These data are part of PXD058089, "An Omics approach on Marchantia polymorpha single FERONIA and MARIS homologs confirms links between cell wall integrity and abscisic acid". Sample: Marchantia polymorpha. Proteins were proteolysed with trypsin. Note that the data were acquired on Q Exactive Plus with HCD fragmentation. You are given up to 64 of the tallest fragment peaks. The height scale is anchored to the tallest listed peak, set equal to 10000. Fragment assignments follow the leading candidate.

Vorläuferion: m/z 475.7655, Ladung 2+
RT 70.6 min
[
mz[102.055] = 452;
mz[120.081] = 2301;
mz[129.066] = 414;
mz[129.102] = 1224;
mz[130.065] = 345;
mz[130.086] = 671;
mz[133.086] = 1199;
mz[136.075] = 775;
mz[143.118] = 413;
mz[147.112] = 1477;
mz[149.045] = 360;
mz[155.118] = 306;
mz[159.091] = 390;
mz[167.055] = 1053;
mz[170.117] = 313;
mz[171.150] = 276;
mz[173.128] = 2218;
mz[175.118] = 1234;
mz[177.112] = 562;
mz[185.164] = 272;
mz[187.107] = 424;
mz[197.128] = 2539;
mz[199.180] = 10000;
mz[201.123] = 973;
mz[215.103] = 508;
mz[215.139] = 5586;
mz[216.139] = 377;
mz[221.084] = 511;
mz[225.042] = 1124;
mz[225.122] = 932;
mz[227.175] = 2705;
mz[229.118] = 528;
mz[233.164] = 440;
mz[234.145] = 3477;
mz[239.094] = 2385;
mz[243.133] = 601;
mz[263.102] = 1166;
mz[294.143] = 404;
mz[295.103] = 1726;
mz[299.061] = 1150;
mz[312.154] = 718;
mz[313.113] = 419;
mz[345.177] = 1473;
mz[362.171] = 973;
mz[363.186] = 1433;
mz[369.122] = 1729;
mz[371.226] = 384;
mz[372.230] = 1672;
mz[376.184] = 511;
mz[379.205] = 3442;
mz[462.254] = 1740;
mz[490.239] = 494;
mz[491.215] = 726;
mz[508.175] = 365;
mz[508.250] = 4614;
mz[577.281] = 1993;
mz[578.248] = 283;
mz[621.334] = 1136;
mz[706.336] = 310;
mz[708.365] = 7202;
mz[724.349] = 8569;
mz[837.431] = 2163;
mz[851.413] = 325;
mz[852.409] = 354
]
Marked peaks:
- immonium E, 102.055
- immonium F, 120.081
- y1-H2O, 129.102
- y1-NH3, 130.086
- y1, 147.112
- a2, 199.180
- b2, 227.175
- y2, 234.145
- y3-H2O, 345.177
- internal-FDV, 362.171
- y3, 363.186
- internal-LFD, 376.184
- y4, 462.254
- internal-FDVE, 491.215
- y5, 577.281
- y6-H2O, 706.336
- y6, 724.349
- y7, 837.431
Suggested sequence: LLFDVESK
Certainty: 0.99
Modifications: none | Molecular formula: C44H71N9O14 | Error: +4.6 ppm | Share of listed intensity explained: 44% | Bond coverage: 7 of 7 | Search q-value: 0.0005